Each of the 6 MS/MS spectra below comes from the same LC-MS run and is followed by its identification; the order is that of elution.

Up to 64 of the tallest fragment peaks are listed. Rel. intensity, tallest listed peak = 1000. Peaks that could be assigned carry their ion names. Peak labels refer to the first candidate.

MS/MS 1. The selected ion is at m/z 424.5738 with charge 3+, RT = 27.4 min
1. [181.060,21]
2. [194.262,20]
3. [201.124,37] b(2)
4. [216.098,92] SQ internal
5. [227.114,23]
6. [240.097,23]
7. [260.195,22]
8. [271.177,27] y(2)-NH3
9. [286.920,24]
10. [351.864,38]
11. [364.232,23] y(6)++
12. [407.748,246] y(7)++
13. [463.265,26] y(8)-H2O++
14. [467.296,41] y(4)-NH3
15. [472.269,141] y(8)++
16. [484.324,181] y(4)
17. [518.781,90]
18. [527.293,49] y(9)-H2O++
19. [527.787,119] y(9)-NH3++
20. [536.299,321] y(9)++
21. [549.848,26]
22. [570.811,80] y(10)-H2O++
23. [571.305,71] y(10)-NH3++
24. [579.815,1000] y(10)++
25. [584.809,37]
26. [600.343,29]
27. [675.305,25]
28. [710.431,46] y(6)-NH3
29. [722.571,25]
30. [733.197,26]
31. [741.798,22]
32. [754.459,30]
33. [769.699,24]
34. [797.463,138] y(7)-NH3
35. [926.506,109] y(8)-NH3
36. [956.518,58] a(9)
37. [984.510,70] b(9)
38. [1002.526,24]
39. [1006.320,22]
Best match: LSQESSRPVLR, probability 99%

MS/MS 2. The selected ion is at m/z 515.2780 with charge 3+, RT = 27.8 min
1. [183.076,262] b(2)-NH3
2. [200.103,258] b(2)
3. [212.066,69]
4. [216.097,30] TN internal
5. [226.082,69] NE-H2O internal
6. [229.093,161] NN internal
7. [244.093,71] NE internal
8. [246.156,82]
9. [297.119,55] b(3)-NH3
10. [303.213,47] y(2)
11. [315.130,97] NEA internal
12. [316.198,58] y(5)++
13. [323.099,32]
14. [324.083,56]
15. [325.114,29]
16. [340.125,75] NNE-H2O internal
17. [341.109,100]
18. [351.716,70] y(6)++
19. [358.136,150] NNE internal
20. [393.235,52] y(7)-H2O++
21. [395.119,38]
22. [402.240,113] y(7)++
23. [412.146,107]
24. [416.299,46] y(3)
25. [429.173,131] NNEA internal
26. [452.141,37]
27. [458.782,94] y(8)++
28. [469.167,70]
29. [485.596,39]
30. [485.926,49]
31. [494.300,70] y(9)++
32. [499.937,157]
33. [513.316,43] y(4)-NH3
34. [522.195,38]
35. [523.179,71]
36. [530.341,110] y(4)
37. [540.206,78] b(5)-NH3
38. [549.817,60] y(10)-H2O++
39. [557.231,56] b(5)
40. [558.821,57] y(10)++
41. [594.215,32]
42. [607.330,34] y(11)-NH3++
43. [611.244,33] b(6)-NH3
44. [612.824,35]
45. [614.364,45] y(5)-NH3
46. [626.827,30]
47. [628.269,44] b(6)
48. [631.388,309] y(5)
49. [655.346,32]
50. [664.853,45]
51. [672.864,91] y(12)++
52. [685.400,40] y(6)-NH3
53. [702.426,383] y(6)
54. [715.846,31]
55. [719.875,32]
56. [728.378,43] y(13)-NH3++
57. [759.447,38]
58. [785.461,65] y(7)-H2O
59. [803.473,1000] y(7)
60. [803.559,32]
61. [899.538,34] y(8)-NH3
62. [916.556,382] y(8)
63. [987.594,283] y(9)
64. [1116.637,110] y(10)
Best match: AQNNEAITATNLKR, probability 99%

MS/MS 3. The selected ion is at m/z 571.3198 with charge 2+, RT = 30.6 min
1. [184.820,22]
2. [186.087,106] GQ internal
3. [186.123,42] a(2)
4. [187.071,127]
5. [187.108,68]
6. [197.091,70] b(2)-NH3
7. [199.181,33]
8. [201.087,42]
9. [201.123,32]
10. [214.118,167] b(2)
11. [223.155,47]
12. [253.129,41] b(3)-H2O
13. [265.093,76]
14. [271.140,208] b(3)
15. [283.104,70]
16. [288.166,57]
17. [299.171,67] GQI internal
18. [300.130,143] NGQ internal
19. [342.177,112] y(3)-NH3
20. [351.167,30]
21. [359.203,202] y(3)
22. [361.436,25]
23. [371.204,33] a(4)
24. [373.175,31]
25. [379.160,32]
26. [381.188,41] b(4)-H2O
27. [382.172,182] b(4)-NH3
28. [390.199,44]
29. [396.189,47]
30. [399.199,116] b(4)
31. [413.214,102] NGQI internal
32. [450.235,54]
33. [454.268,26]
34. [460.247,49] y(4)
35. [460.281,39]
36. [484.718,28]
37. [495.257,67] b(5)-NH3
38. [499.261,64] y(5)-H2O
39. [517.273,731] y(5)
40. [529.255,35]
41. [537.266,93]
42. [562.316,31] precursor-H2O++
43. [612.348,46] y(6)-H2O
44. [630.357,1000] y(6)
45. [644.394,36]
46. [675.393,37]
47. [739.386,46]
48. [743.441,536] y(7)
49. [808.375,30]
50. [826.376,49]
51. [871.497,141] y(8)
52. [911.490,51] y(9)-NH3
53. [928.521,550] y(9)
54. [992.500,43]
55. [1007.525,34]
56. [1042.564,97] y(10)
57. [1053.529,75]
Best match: VNGQIIGTPSR, probability 99%

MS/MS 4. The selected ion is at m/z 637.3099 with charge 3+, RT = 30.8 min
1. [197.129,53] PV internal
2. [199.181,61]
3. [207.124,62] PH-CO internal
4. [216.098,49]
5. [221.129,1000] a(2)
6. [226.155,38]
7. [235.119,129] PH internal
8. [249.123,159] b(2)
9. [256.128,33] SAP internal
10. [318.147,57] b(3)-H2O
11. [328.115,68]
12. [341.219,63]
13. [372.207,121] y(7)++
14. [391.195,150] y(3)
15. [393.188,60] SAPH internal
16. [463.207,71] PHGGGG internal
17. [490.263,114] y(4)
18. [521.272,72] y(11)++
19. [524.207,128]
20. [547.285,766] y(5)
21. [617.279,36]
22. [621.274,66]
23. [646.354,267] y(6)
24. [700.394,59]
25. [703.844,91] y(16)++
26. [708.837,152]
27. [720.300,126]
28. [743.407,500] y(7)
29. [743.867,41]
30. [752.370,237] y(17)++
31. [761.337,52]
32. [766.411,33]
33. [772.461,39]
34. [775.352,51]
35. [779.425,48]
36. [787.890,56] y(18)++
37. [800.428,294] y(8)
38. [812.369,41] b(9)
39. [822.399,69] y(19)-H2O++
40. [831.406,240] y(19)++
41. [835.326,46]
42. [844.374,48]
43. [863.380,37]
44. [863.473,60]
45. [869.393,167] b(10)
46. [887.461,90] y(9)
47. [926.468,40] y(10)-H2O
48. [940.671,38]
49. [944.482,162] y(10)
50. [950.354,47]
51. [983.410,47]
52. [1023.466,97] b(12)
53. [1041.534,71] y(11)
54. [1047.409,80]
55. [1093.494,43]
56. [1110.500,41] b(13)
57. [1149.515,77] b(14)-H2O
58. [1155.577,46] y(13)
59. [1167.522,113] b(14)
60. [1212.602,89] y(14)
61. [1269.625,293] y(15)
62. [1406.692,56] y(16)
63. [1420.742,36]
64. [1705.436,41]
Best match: TFSAPHGGGGPGSGPVGVSER, probability 99%

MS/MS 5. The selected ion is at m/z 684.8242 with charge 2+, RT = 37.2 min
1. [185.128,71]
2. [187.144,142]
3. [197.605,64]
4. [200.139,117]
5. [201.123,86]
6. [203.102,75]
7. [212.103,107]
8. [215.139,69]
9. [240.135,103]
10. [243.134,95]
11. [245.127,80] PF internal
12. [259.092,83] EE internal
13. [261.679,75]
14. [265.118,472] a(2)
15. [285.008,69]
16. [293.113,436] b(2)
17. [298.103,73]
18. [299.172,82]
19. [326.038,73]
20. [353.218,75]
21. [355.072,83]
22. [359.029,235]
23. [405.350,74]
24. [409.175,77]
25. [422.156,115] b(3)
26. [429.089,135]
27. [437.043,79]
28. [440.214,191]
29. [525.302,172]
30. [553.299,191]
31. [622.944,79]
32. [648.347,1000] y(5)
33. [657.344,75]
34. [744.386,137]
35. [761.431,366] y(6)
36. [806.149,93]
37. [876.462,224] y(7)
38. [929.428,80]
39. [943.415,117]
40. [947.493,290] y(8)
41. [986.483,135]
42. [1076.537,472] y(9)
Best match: YEEADIPFTQR, probability 99%

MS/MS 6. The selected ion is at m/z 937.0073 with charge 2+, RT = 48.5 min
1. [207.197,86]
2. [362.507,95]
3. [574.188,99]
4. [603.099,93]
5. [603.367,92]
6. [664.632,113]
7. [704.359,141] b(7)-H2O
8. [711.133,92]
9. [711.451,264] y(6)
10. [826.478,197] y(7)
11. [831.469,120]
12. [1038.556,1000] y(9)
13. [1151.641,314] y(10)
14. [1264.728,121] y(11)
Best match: LGTSSYIIPDDILPNVR, probability 90%

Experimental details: In terms of species, the sample is from Chlorobaculum tepidum TLS. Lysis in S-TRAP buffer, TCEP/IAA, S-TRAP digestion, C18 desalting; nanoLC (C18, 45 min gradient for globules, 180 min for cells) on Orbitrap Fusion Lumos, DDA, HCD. Recorded for this sample: material: extracellular sulfur globules; time: 20 hours post incubation. The digestion used trypsin. How were the ions fragmented? By HCD.